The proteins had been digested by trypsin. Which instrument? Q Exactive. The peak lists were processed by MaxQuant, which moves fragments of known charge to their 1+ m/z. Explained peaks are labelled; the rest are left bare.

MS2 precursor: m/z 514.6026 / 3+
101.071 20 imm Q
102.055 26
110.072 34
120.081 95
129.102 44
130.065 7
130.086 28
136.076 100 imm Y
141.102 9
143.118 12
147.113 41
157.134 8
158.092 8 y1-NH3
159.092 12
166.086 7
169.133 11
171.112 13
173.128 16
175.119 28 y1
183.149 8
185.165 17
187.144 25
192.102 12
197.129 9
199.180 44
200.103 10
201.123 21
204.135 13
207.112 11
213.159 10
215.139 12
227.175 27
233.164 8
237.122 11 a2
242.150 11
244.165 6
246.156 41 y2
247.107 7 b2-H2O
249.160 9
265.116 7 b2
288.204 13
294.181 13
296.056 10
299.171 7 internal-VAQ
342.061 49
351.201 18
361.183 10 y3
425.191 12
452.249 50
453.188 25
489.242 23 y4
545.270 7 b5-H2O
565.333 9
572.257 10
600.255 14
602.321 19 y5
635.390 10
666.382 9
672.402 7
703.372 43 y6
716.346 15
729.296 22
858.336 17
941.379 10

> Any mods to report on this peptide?
The answer is no.

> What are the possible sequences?
* YTVAQYLTLQDAR [very high, 99%]

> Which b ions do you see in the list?
b2.

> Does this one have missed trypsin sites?
No, none.

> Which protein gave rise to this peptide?
Elongation factor Ts, mitochondrial (tsfm, A1A5Z3), residues 277 to 289.